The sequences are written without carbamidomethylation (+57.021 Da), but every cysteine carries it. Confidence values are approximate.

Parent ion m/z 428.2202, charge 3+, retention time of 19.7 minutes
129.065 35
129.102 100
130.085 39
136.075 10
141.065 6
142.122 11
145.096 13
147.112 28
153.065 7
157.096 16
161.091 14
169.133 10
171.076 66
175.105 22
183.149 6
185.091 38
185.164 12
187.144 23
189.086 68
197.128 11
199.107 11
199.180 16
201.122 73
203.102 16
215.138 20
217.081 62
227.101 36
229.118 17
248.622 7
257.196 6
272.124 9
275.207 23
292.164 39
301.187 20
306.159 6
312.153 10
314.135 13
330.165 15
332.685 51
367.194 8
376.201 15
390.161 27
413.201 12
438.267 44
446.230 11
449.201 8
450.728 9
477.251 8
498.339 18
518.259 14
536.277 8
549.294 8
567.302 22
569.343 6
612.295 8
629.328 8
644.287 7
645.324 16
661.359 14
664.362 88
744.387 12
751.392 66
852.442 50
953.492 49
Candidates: {"TDITTSPEYKK": "99%"}
Chemical formula: C56H91N13O21 | Share of listed intensity explained: 75% | Backbone bonds with an ion: 8 of 10 | Order not fixed by the main ion series: T1-D2, P7-E8
Identified fragments: 129.10 is y1-H2O, 130.09 is y1-NH3, 136.08 is Y immonium, 147.11 is y1, 157.10 is int. SP-CO, 175.11 is int. TT-CO, 185.09 is int. SP, 187.14 is int. IT-CO, 189.09 is a2, 197.13 is int. IT-H2O, 199.11 is int. PE-CO, 201.12 is int. DI-CO, 203.10 is int. TT, 215.14 is int. IT, 217.08 is b2, 227.10 is int. PE, 229.12 is int. DI, 257.20 is y2-H2O, 275.21 is y2, 292.16 is int. YK, 312.15 is b3-H2O, 314.14 is int. SPE, 330.17 is b3, 332.69 is y5++, 367.19 is y6-H2O++, 376.20 is y6++, 390.16 is int. PEY, 413.20 is b4-H2O, 438.27 is y3, 477.25 is y8++, 518.26 is int. PEYK, 549.29 is y4-H2O, 664.36 is y5, 751.39 is y6, 852.44 is y7, 953.49 is y8

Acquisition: Cleavage enzyme: trypsin. Data were collected with HCD fragmentation on Orbitrap Exploris 480.